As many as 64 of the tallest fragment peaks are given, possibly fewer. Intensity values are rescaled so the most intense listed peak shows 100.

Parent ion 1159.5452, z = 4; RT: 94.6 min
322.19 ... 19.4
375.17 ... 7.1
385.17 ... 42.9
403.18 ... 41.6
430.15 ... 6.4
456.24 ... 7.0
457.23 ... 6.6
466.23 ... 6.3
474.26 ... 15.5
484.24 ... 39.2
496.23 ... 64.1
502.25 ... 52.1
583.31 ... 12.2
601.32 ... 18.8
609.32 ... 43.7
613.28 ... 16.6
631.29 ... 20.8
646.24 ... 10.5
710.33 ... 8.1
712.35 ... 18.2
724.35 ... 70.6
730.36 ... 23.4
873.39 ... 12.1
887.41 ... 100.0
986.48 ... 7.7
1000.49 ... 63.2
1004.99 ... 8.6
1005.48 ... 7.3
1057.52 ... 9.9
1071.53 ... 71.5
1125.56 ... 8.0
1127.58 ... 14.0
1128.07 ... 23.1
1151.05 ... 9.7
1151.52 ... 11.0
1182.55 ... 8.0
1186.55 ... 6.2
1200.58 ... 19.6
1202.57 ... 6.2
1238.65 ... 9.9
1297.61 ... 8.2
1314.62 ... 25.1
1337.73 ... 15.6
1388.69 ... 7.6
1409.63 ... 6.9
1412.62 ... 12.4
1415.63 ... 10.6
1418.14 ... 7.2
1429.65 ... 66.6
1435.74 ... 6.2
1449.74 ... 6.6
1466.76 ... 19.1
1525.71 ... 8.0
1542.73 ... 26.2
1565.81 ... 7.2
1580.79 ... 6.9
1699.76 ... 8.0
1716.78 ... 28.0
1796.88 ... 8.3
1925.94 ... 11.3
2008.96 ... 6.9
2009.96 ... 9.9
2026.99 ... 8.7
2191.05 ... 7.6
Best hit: VSDTVVEPYNATLSIHQLVENTDETYC(pam)IDNEALYDIC(pam)FR (prob. 0.90)
Formula: C202H308N50O71S2
Theoretical neutral mass: 4634.1469 Da
Precursor mass error: +1.0 ppm
Explained intensity: 71%
Cleavages seen: 16 of 38
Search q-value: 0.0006
Protein's organism: Homo sapiens
Stretches of unproven order: V1-T4, P8-Y26, F38-R39
What each peak is: 322.19 = y2, 375.17 = internal PYN, 385.17 = b4-H2O, 403.18 = b4, 430.15 = internal DNEA, 456.24 = internal LVEN, 474.26 = a5, 484.24 = b5-H2O, 496.23 = y3, 502.25 = b5, 583.31 = b6-H2O, 601.32 = b6, 609.32 = y4, 712.35 = b7-H2O, 724.35 = y5, 730.36 = b7, 887.41 = y6, 1000.49 = y7, 1071.53 = y8, 1182.55 = y9-H2O, 1200.58 = y9, 1314.62 = y10, 1412.62 = y11-NH3, 1429.65 = y11, 1542.73 = y12, 1699.76 = y13-NH3, 1716.78 = y13

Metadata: The sample comes from Homo sapiens. Protease for the digest: trypsin. These are HCD spectra acquired on Q Exactive HF.